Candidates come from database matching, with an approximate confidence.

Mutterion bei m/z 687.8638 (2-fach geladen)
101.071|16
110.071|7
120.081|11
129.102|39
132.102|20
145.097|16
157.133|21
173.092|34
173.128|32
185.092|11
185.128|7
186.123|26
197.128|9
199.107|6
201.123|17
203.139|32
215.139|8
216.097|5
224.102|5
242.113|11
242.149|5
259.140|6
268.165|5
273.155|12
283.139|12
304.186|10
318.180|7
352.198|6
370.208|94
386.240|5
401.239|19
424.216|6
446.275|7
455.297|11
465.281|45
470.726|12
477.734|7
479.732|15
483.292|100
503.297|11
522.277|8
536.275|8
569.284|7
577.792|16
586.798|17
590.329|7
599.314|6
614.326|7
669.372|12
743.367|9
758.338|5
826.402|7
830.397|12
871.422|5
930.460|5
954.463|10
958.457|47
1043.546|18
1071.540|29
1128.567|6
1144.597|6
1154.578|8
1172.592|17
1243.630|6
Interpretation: SLQERESQLTAL (0.99)
Chemical formula: C57H99N17O22; Bond coverage: 8 of 11; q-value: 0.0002; Protein's organism: Homo sapiens; Stretches of unproven order: S1-L2, Q3-R5
Ion assignments: 101.07: imm Q | 132.10: y1 | 173.13: a2 | 185.13: y2-H2O | 201.12: b2 | 203.14: y2 | 304.19: y3 | 470.73: b8-H2O++ | 479.73: b8++ | 536.28: b9++ | 577.79: b10-H2O++ | 586.80: b10++ | 614.33: b5 | 743.37: b6 | 830.40: b7 | 930.46: a8 | 958.46: b8 | 1043.55: a9 | 1071.54: b9 | 1144.60: a10 | 1154.58: b10-H2O | 1172.59: b10 | 1243.63: b11

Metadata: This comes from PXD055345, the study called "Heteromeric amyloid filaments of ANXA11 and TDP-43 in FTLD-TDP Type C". Species sampled: Homo sapiens. Recorded for this sample: material: prefrontal cortex, sarkosyl-insoluble filament extract; clinical group: FTLD-TDP type C; extract: sarkosyl-insoluble, chymotrypsin digest; fraction: 1. Enzymatic digestion was performed using chymotrypsin. Data were collected with HCD fragmentation on Q Exactive Plus.